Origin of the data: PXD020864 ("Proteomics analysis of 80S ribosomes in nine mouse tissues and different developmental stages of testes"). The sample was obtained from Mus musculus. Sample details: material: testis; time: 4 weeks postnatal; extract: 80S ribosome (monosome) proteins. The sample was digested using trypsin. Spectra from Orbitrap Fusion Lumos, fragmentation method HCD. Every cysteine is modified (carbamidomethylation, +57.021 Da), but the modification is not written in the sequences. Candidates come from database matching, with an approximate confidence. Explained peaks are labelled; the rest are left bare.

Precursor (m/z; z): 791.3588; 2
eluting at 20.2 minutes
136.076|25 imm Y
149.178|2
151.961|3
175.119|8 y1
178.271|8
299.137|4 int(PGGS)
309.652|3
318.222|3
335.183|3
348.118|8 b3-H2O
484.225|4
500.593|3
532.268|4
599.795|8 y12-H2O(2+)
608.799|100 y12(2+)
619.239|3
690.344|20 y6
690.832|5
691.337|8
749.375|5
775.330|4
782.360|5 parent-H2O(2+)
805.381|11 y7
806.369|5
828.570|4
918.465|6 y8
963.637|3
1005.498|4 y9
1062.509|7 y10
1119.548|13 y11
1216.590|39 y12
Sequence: DSYPGGSIDSGNKER
ID confidence: confident, 99%
Not ruled out: none close
Modifications: none
Molecular formula: C64H100N20O27
Calculated monoisotopic mass: 1580.7067 Da
Intensity explained: 79%
Source protein: Disintegrin and metalloproteinase domain-containing protein 2 (Adam2, Q60718)
Protein positions: 652-666
Organism: Mus musculus
Precursor neutral mass: 1580.703 Da
Residues whose order the peaks leave open: D1-Y3, S10-E14